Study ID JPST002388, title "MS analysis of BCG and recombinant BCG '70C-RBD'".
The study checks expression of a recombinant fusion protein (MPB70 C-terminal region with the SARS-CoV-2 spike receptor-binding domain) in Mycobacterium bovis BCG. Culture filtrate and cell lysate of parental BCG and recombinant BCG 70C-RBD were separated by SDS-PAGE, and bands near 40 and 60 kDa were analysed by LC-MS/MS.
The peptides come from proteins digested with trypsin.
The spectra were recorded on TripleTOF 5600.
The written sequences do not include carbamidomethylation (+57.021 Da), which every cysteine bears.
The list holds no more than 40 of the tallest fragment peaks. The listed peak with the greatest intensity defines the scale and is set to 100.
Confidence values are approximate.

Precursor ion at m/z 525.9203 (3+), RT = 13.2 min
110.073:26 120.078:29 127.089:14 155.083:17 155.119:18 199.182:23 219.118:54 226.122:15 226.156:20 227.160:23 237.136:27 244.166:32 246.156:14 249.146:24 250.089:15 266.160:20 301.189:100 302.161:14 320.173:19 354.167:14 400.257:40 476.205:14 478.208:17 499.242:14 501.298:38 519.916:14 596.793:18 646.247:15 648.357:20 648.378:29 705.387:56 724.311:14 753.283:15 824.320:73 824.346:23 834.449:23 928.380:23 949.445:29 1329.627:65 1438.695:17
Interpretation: M(ox)VHKDDEGFTVGPK
Conf.: 0.99
Share of listed intensity explained: 66%
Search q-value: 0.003
Measured neutral mass: 1574.739 Da
Peptide ends: one end was not made by the enzyme
Annotation: 110.073 imm. H; 120.078 imm. F; 127.089 int GP-CO; 155.083 int GP; 219.118 a2; 226.156 y2-H2O; 237.136 int VH; 244.166 y2; 266.160 int HK; 301.189 y3; 320.173 b3-CH4SO; 400.257 y4; 501.298 y5; 519.916 parent-H2O 3+; 596.793 y11 2+; 648.378 y6; 705.387 y7; 724.311 b6-H2O; 834.449 y8; 928.380 b8; 949.445 y9; 1329.627 y12